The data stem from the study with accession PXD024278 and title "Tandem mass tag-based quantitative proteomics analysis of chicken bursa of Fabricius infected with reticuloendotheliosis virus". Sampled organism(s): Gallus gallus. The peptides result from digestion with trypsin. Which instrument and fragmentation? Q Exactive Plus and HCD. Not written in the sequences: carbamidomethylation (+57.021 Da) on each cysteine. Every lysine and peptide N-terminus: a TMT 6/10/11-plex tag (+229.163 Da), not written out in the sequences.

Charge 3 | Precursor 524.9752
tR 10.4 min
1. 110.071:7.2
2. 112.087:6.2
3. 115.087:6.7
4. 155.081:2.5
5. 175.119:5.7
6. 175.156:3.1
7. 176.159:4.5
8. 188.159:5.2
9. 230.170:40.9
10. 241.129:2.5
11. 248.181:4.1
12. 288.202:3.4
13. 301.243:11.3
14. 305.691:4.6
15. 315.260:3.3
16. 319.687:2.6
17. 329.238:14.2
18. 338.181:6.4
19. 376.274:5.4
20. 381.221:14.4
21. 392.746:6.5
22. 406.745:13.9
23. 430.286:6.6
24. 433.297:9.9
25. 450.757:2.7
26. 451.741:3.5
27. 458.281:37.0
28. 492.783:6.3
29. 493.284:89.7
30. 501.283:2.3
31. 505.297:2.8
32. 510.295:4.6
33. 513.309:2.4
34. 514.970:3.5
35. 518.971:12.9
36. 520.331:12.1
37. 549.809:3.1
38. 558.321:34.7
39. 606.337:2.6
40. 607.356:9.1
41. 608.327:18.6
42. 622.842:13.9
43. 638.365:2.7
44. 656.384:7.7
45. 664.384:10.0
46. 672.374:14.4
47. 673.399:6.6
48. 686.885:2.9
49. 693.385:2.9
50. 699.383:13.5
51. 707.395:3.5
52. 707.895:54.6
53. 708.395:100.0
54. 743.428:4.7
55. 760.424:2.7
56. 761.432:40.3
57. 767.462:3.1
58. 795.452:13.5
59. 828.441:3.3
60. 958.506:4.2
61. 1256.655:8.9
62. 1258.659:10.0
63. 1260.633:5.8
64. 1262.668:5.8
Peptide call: VEPTRPGSSGK
Assignment confidence: 0.99
Monoisotopic mass: 1571.9037 Da
Error: +0.0 ppm
Precursor neutral mass: 1571.904 Da
Order not shown by the fragments: P3-T4
Fragment annotation: Imm-R-NH3 (112.087) | tag ion (230.170) | a1 (301.243) | b1 (329.238) | y1 (376.274) | y6 2+ (381.221) | b5 2+ (406.745) | a2 (430.286) | y2 (433.297) | y7-NH3 2+ (450.757) | b2 (458.281) | y8-NH3 2+ (501.283) | parent-H2O 3+ (518.971) | y3 (520.331) | y9-NH3 2+ (549.809) | y9 2+ (558.321) | y4 (607.356) | y10 2+ (622.842) | b4-H2O (638.365) | b4 (656.384) | y5 (664.384) | y6-H2O (743.428) | y6 (761.432) | b5-NH3 (795.452)